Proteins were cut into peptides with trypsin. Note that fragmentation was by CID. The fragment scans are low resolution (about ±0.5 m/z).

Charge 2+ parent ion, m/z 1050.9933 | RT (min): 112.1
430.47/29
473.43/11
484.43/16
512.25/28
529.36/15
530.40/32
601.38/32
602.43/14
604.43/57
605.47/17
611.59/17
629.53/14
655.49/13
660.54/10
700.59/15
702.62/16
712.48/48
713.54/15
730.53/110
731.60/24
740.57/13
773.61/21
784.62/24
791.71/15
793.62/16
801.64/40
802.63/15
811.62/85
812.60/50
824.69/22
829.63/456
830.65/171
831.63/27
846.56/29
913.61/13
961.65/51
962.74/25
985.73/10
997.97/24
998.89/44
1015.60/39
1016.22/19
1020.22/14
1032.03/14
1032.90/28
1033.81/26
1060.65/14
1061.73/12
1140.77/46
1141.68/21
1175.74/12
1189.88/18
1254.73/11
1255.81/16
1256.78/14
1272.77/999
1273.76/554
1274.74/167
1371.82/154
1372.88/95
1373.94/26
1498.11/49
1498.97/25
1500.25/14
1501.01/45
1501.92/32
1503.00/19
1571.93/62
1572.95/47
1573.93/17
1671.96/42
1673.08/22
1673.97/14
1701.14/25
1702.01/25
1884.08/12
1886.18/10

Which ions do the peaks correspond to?
y4 at 430.47 | y5 +C[Propionamide] at 604.43 | y7 +LE at 846.56 | y8 +D at 961.65 | y11 +PDV at 1272.77 | y12 +V at 1371.82 | y13 +E at 1501.01 | y14 +A at 1571.93 | b5 at 530.40 | b6 +A at 601.38 | b7 +E at 730.53 | b8 +V at 829.63 | b11 +PDV at 1140.77 | b15 at 1671.96 | b7-H2O at 712.48 | b8-H2O at 811.62 | a8 at 801.64 | b6 13C at 602.43 | y5 13C at 605.47 | b7-H2O 13C at 713.54 | b7 13C at 731.60 | b8 13C at 830.65 | y8 13C at 962.74 | b11 13C at 1141.68 | y11 13C at 1273.76 | y12 13C at 1372.88 | y13 13C at 1501.92 | y14 13C at 1572.95 | b15 13C at 1673.08

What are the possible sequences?
GPFVEAEVPDVDLEC[Propionamide]PDAK, probability 0.90

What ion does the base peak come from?
m/z 1272.77 represents y11, namely the last 11 residues (PDVDLECPDAK), charge 1+.